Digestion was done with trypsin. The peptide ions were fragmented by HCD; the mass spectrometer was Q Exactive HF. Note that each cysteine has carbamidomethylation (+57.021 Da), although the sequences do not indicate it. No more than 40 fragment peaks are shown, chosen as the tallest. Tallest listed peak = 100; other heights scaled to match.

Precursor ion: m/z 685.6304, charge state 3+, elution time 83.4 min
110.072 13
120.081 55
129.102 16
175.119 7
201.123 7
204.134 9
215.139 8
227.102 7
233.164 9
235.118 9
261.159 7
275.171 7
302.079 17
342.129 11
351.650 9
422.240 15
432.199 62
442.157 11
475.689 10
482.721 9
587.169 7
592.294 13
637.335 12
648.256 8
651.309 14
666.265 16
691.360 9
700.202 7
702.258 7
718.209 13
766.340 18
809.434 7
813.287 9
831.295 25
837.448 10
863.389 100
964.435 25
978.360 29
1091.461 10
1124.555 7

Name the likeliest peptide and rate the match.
{"ECHCMLFLTPDNDFAGK": 0.99}

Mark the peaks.
* 110.072 = imm. H
* 120.081 = imm. F
* 129.102 = y1-H2O
* 204.134 = y2
* 215.139 = int LT
* 233.164 = int LF-CO
* 261.159 = int LF
* 275.171 = y3
* 422.240 = y4
* 432.199 = y8++
* 442.157 = int PDND
* 482.721 = y9++
* 587.169 = b4
* 651.309 = y6
* 700.202 = b5-H2O
* 718.209 = b5
* 766.340 = y7
* 813.287 = b6-H2O
* 831.295 = b6
* 863.389 = y8
* 964.435 = y9
* 978.360 = b7

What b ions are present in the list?
b4, b5, b6 and b7.

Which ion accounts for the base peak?
It is y8 at m/z 863.389: the last 8 residues (PDNDFAGK), charge 1+.

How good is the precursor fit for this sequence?
Theoretical m/z = 685.6305, thus error = -0.1 ppm.

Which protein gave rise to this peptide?
Ferredoxin-thioredoxin reductase catalytic chain, chloroplastic (FTRC, Q9SJ89), residues 114 to 130; it is shared, with other genes numbering 2.